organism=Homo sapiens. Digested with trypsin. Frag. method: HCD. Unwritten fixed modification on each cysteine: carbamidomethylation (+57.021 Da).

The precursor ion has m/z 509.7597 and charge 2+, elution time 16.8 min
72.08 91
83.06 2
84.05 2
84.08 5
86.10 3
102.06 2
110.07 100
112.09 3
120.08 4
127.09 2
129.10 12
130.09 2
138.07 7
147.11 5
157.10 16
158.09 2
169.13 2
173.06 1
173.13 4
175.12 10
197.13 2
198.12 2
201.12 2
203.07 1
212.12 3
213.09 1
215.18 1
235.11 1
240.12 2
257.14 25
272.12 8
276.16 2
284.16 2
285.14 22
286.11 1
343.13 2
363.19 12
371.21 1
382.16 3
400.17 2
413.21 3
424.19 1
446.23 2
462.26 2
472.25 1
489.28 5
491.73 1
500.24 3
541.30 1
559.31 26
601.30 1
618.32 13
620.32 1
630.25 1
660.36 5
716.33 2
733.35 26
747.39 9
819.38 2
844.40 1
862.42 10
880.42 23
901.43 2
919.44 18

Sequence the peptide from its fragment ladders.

Precursor at m/z 509.7597 and 2+, hence neutral mass 1017.505 Da.

y series, C-terminal residue first, counted from water plus a proton (19.018):
y1 147.11: +128.09 = K
y2 276.16: +129.05 = E
y3 363.19: +87.03 = S
y4 462.26: +99.07 = V
y5 559.31: +97.05 = P
y6 660.36: +101.05 = T
y7 747.39: +87.03 = S
y8 862.42: +115.03 = D
y9 919.44: +57.02 = G
Between the last y ion and the whole peptide (MH+): 99.07 = V

b-ion series, N-terminus onward, starting at 1.007 (a proton):
b? 157.10: +156.09 = a gap that could be R, or G + V
b? 272.12: +115.02 = D

Answer: the peptide is VGDSTPVSEK, with calculated mass 1017.498 Da.

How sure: 90%
Peaks accounted for: 147.11 -> y_1 +K, 276.16 -> y_2 +E, 363.19 -> y_3 +S, 462.26 -> y_4 +V, 559.31 -> y_5 +P, 660.36 -> y_6 +T, 747.39 -> y_7 +S, 862.42 -> y_8 +D, 919.44 -> y_9 +G, 157.10 -> b_2 +VG, 272.12 -> b_3 +D, 130.09 -> y_1-NH3, 541.30 -> y_5-H2O, 844.40 -> y_8-H2O, 901.43 -> y_9-H2O, 129.10 -> a_2, 169.13 -> PV-CO internal, 173.06 -> GD internal, 197.13 -> PV internal, 203.07 -> DS internal, 284.16 -> PVS internal, 413.21 -> PVSE internal, 72.08 -> imm V, 84.05 -> imm E-H2O, 84.08 -> imm K-NH3, 102.06 -> imm E